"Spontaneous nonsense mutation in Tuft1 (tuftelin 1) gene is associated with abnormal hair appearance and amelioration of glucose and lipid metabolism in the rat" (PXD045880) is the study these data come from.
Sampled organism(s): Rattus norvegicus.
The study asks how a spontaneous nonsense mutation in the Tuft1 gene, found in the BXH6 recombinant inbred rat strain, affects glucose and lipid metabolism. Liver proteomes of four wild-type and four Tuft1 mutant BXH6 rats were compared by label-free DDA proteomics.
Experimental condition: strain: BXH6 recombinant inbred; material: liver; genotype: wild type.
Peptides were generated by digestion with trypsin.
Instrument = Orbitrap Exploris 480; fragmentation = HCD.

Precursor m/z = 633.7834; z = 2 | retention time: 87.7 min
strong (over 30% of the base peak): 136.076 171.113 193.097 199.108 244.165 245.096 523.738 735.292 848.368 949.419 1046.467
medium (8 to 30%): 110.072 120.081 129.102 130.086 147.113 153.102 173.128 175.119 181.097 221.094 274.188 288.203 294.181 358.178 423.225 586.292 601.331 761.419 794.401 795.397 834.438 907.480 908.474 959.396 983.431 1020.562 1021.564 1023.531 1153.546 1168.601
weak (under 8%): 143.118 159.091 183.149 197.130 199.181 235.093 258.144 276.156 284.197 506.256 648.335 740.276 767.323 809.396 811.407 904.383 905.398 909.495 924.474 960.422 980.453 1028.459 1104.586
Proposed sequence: GYPTIC[Methylthio]YFEK
Match probability: 99%
Other candidates: none close
Monoisotopic mass: 1265.5461 Da; Intensity explained: 55%; Cleavages seen: 8 of 9; Source protein: Protein disulfide-isomerase A5 (Pdia5, Q5I0H9); Organism: Rattus norvegicus
Annotation: {"147.113": "y1", "276.156": "y2", "423.225": "y3", "586.292": "y4", "735.292": "y5", "848.368": "y6", "949.419": "y7", "1046.467": "y8", "523.738": "y8(2+)", "221.094": "b2", "129.102": "y1-H2O", "130.086": "y1-NH3", "258.144": "y2-H2O", "1028.459": "y8-H2O", "193.097": "a2", "171.113": "int(PT-CO)", "181.097": "int(PT-H2O)", "199.108": "int(PT)", "120.081": "F immonium", "136.076": "Y immonium"}